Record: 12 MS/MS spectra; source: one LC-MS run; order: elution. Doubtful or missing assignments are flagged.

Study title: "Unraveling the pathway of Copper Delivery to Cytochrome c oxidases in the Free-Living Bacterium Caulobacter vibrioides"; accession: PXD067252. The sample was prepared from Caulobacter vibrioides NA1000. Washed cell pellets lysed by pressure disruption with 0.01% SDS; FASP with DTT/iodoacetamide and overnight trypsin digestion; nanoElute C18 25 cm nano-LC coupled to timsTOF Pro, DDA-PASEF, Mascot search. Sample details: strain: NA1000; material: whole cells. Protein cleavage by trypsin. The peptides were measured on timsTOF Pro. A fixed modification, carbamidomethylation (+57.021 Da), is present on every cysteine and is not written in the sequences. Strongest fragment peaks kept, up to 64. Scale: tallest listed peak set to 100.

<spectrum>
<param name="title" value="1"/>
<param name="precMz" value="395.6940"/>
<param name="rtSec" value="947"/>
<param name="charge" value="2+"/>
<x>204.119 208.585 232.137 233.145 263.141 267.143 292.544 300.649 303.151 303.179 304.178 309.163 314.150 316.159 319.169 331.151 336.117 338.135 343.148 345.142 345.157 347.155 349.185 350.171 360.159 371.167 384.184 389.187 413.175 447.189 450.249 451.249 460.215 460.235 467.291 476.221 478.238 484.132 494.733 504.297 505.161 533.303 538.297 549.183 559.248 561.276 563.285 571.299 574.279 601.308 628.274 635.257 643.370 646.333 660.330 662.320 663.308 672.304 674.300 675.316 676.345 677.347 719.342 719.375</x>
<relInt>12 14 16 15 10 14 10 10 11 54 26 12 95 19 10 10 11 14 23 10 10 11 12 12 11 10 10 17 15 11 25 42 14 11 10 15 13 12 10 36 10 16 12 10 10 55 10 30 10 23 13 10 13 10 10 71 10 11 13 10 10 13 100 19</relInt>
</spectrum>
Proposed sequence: AGET[Dehydrated]FAGR
Estimated probability: 0.70
Not ruled out: AGE[Dehydrated]TFAGR (confidence 0.15)
Protein match: TonB-dependent outer membrane channel HutA (hutA, A0A0H3CA06)
Interpreted peaks for the leading candidate:
- 232.137: y2+
- 267.143: y5++
- 303.179: y3+
- 450.249: y4+
- 559.248: b6+
- 662.320: y6+
- 719.342: y7+

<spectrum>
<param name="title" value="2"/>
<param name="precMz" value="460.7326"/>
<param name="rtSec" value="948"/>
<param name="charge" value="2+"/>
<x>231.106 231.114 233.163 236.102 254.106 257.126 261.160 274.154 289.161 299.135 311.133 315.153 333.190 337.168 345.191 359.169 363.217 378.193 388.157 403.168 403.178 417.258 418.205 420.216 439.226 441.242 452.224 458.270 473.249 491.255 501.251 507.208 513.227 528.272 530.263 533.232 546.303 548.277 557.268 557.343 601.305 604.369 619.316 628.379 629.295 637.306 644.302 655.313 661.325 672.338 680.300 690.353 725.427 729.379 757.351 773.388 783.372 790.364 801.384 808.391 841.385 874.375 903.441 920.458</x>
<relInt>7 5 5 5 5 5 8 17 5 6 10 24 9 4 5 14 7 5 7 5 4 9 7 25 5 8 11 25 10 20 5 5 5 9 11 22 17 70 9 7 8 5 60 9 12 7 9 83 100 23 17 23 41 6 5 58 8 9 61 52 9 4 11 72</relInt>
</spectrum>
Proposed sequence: FT[Dehydrated]AAGASTGR
Estimated probability: 0.90
Calculated mass: 919.4512 Da
Share of listed intensity explained: 38%
Protein match: TonB-dependent outer membrane channel HutA (hutA, A0A0H3CA06)
Residues the ladder does not order: T8-R10
Interpreted peaks:
- 231.114: b2+
- 274.154: a3+
- 333.190: y3+
- 337.168: y8-NH3++
- 378.193: y9-H2O++
- 420.216: y4+
- 452.224: prec-NH3++
- 473.249: y5-H2O+
- 491.255: y5+
- 501.251: b6+
- 530.263: y6-H2O+
- 548.277: y6+
- 601.305: y7-H2O+
- 619.316: y7+
- 672.338: y8-H2O+
- 690.353: y8+
- 773.388: y9+
- 920.458: prec+

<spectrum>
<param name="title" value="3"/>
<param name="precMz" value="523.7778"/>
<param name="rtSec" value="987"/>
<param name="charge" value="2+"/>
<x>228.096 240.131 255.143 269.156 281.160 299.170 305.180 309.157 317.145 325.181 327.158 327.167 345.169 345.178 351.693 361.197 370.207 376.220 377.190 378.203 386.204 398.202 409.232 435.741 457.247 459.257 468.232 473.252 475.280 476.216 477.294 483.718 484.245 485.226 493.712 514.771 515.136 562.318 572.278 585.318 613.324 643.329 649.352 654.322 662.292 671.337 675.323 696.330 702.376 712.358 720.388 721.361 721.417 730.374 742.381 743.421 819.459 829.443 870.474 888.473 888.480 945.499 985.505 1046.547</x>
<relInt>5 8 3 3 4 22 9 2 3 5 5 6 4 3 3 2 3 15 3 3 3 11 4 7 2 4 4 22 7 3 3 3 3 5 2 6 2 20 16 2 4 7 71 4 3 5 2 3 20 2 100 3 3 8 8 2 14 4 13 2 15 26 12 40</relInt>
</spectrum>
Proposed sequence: TGS[Dehydrated]VASSVAASK
Estimated probability: 0.90
Calculated mass: 1045.5404 Da
Share of listed intensity explained: 78%
Protein match: non-specific protein-tyrosine kinase (CCNA_00163, A0A0H3C4L4)
Residues the ladder does not order: A10-K12
Interpreted peaks:
- 228.096: b3+
- 299.170: a4+
- 305.180: y3+
- 309.157: b4-H2O+
- 325.181: y7++
- 327.167: b4+
- 345.178: int VASS
- 351.693: y8-H2O++
- 370.207: a5+
- 376.220: y4+
- 398.202: b5+
- 435.741: y10-H2O++
- 473.252: y11++
- 475.280: y5+
- 485.226: b6+
- 514.771: prec-H2O++
- 562.318: y6+
- 572.278: b7+
- 649.352: y7+
- 671.337: b8+
- 702.376: y8-H2O+
- 720.388: y8+
- 742.381: b9+
- 819.459: y9+
- 870.474: y10-H2O+
- 888.480: y10+
- 945.499: y11+
- 1046.547: prec+

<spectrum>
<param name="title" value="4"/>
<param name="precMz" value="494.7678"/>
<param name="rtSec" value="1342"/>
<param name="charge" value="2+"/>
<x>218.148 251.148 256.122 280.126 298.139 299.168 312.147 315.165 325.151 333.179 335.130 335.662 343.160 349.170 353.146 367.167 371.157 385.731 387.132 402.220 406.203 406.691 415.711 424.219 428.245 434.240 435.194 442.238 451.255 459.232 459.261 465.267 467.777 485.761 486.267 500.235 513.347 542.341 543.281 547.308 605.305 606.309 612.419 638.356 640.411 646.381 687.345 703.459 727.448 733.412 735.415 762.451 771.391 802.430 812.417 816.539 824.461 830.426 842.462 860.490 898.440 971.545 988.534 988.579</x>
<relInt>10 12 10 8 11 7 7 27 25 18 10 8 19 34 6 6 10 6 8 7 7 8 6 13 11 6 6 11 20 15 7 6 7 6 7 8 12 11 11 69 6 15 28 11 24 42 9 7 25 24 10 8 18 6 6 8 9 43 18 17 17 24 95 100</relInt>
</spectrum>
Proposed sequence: SVS[Dehydrated]SVTIDAK
Estimated probability: 0.55
Not ruled out: S[Dehydrated]VSSVTIDAK (confidence 0.35)
Protein match: TonB-dependent receptor (CCNA_00028, A0A0H3C5S7)
Interpreted peaks for the leading candidate:
- 218.148: y2+
- 315.165: y3-H2O+
- 325.151: b4-H2O+
- 333.179: y3+
- 343.160: b4+
- 424.219: b5-H2O+
- 428.245: y4-H2O+
- 442.238: b5+
- 451.255: y9++
- 485.761: prec-H2O++
- 486.267: prec-H2O++ isotope
- 543.281: b6+
- 547.308: y5+
- 638.356: b7-H2O+
- 646.381: y6+
- 733.412: y7+
- 771.391: b8+
- 802.430: y8+
- 988.534: prec+

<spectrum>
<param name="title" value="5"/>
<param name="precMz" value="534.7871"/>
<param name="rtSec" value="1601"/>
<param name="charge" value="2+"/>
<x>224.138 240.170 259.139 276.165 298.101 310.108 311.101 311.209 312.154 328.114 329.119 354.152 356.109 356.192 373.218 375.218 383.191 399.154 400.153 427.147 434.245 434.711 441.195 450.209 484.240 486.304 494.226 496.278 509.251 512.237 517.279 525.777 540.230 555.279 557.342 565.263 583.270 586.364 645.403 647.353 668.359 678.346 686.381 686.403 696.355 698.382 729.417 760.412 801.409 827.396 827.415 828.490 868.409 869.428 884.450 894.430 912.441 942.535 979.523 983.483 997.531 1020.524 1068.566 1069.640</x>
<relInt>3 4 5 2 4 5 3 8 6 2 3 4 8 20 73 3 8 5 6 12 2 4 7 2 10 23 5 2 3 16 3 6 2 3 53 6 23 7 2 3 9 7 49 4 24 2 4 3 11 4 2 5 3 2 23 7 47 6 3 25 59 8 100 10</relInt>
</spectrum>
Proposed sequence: ALT[Dehydrated]DEAIPTR
Estimated probability: 0.90
Calculated mass: 1067.5611 Da
Share of listed intensity explained: 71%
Protein match: Lysine--tRNA ligase (lysS, B8GXH3)
Residues the ladder does not order: T9-R10
Interpreted peaks:
- 240.170: a3+
- 259.139: y2-NH3+
- 276.165: y2+
- 312.154: int LT[Dehydrated]D
- 328.114: int T[Dehydrated]DE
- 356.192: y3-NH3+
- 373.218: y3+
- 383.191: b4+
- 441.195: int LT[Dehydrated]DE
- 484.240: a5+
- 486.304: y4+
- 494.226: b5-H2O+
- 512.237: b5+
- 525.777: prec-H2O++
- 555.279: a6+
- 557.342: y5+
- 565.263: b6-H2O+
- 583.270: b6+
- 668.359: a7+
- 678.346: b7-H2O+
- 686.381: y6+
- 696.355: b7+
- 801.409: y7+
- 884.450: y8+
- 979.523: y9-H2O+
- 997.531: y9+
- 1068.566: prec+

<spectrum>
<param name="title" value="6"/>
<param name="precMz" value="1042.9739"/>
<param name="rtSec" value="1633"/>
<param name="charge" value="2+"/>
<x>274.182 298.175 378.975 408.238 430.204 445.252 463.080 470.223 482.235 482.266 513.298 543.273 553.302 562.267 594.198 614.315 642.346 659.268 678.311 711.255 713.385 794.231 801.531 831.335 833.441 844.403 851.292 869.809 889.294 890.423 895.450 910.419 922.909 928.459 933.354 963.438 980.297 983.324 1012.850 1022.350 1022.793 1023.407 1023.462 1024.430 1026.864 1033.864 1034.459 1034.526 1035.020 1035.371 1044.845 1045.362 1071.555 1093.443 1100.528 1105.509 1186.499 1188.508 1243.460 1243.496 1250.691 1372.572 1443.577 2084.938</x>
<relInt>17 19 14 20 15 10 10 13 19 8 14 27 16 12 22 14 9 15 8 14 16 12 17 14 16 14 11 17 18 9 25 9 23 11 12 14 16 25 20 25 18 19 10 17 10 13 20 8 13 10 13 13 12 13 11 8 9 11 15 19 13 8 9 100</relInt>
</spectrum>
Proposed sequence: VAASALQ[Deamidated]AEGYDSSSSDGNVR
Estimated probability: 0.75
Interpreted peaks:
- 274.182: y2+
- 445.252: y4+
- 513.298: b6+
- 642.346: b7+
- 713.385: b8+
- 1034.459: prec-NH3++
- 1186.499: y11+
- 1243.496: y12+
- 1372.572: y13+
- 1443.577: y14+
- 2084.938: prec+

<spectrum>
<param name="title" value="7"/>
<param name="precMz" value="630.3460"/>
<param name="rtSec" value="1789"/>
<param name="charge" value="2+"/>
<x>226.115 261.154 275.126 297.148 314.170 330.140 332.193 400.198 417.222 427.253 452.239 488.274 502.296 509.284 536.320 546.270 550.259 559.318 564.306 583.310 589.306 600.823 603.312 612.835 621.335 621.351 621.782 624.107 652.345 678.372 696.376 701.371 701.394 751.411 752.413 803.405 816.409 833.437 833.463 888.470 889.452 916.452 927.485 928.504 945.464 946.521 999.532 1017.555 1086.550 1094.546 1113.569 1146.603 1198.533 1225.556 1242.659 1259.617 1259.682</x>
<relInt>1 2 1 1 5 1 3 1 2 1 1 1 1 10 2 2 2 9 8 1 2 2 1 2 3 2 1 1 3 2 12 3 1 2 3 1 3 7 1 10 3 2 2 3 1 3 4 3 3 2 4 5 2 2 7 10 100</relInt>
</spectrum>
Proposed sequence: IEALHHGGLANK
Estimated probability: 0.99
Calculated mass: 1258.6782 Da
Share of listed intensity explained: 70%
Protein match: CTP synthase (pyrG, B8GW64)
Cleavage: one end was not made by the enzyme
Residues the ladder does not order: G8-L9
Interpreted peaks:
- 261.154: y2+
- 314.170: b3+
- 332.193: y3+
- 417.222: y8++
- 427.253: b4+
- 502.296: y5+
- 509.284: y10++
- 536.320: a5+
- 559.318: y6+
- 564.306: b5+
- 621.335: prec-H2O++
- 696.376: y7+
- 701.371: b6+
- 816.409: y8-NH3+
- 833.437: y8+
- 928.504: b9+
- 946.521: y9+
- 999.532: b10+
- 1017.555: y10+
- 1113.569: b11+
- 1146.603: y11+
- 1259.682: prec+

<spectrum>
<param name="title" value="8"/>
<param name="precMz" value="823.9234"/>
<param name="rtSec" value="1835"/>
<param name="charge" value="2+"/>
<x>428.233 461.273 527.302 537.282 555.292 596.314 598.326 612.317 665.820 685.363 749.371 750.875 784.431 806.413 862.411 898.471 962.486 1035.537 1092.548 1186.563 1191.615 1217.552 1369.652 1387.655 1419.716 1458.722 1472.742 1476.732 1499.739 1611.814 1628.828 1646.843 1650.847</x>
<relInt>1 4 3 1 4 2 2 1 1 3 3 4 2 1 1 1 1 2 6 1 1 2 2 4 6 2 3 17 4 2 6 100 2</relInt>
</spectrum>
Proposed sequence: GIGPMVGHNVSHSNIK
Estimated probability: 0.99
Calculated mass: 1645.8359 Da
Share of listed intensity explained: 88%
Protein match: Large ribosomal subunit protein bL28 (rpmB, B8H0R5)
Cleavage: one end was not made by the enzyme
Residues the ladder does not order: G1-I2, P4-M5, S13-N14
Interpreted peaks:
- 461.273: y4+
- 527.302: a6+
- 537.282: b6-H2O+
- 555.292: b6+
- 596.314: y11++
- 598.326: y5+
- 612.317: b7+
- 685.363: y6+
- 749.371: b8+
- 750.875: b15++
- 784.431: y7+
- 898.471: y8+
- 962.486: b10+
- 1035.537: y9+
- 1092.548: y10+
- 1186.563: b12+
- 1191.615: y11+
- 1369.652: b14-H2O+
- 1387.655: b14+
- 1419.716: y13+
- 1458.722: y14-H2O+
- 1476.732: y14+
- 1646.843: prec+

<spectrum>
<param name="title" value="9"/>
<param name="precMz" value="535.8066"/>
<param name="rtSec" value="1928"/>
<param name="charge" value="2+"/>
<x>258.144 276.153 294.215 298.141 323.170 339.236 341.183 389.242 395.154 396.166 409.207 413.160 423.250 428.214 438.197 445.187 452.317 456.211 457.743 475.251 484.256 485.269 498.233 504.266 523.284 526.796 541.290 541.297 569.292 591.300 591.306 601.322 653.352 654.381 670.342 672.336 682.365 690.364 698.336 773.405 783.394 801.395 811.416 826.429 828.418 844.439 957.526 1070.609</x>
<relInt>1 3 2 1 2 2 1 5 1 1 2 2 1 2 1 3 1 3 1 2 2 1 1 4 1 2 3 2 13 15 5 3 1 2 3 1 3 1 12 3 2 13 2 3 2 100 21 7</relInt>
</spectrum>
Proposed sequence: LIAT[Dehydrated]VSDLEK
Estimated probability: 0.90
Calculated mass: 1069.6019 Da
Share of listed intensity explained: 64%
Protein match: Ribonuclease D (rnd, A0A0H3CAA2)
Residues the ladder does not order: E9-K10
Interpreted peaks:
- 258.144: y2-H2O+
- 276.153: y2+
- 341.183: int AT[Dehydrated]VS
- 389.242: y3+
- 504.266: y4+
- 526.796: prec-H2O++
- 591.300: y5+
- 654.381: a7+
- 682.365: b7+
- 690.364: y6+
- 773.405: y7+
- 826.429: y8-H2O+
- 844.439: y8+
- 957.526: y9+
- 1070.609: prec+

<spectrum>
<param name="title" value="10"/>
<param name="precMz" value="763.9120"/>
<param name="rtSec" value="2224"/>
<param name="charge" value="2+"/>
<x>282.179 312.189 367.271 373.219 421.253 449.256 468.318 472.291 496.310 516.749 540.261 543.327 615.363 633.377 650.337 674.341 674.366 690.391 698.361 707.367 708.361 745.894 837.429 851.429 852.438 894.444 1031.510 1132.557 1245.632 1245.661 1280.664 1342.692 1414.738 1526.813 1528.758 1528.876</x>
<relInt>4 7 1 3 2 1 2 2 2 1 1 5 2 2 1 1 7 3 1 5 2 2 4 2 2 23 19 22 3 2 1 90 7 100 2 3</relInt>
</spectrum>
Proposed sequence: LAPITHGYMAVTPR
Estimated probability: 0.99
Calculated mass: 1525.8075 Da
Share of listed intensity explained: 90%
Protein match: Outer membrane lipoprotein (CCNA_03806, A0A0H3CCK7)
Cleavage: one end was not made by the enzyme
Residues the ladder does not order: T12-R14
Interpreted peaks:
- 282.179: b3+
- 312.189: int PIT
- 373.219: y3+
- 468.318: a5+
- 472.291: y4+
- 496.310: b5+
- 543.327: y5+
- 615.363: b6-H2O+
- 633.377: b6+
- 674.366: y6+
- 690.391: b7+
- 698.361: y13-H2O++
- 707.367: y13++
- 837.429: y7+
- 894.444: y8+
- 1031.510: y9+
- 1132.557: y10+
- 1245.632: y11+
- 1342.692: y12+
- 1526.813: prec+

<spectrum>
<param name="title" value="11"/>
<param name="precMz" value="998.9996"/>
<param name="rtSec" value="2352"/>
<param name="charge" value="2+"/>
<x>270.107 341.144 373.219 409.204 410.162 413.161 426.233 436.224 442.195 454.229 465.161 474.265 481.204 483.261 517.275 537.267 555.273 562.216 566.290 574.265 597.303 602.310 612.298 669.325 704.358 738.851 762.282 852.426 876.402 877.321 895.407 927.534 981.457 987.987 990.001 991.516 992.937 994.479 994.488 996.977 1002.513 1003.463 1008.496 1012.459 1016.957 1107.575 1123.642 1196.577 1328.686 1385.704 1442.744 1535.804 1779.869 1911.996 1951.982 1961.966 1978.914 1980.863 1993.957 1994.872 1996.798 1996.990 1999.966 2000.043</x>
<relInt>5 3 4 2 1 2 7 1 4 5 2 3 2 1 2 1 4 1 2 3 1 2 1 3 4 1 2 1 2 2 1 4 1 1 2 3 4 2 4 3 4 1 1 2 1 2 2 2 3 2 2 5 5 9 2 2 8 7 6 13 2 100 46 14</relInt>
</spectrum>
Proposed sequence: GPDAITGGPEVIWTQ[Deamidated]TPTR
Estimated probability: 0.85
Calculated mass: 1995.9902 Da
Share of listed intensity explained: 46%
Protein match: Catalase-peroxidase (katG, O31066)
Residues the ladder does not order: G1-D3, P9-E10, T14-Q15, P17-R19
Interpreted peaks:
- 270.107: b3+
- 341.144: b4+
- 373.219: y3+
- 426.233: a5+
- 436.224: b5-H2O+
- 454.229: b5+
- 474.265: y4+
- 537.267: b6-H2O+
- 555.273: b6+
- 612.298: b7+
- 669.325: b8+
- 704.358: y6+
- 895.407: b10+
- 990.001: prec-H2O++
- 994.488: b11+
- 1107.575: b12+
- 1328.686: y11+
- 1385.704: y12+
- 1442.744: y13+
- 1996.990: prec+

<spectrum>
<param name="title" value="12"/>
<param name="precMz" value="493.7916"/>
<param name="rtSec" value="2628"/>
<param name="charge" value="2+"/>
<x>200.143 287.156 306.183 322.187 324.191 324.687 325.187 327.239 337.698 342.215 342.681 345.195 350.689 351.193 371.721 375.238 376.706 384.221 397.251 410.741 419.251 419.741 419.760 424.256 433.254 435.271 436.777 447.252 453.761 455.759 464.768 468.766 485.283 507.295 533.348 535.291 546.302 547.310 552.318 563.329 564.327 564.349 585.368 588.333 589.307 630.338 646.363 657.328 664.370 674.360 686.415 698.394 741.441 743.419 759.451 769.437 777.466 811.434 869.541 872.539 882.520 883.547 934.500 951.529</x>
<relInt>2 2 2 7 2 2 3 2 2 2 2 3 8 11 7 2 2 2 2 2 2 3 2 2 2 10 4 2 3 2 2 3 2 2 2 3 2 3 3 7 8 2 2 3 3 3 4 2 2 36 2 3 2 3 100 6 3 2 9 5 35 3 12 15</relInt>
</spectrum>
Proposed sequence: unassigned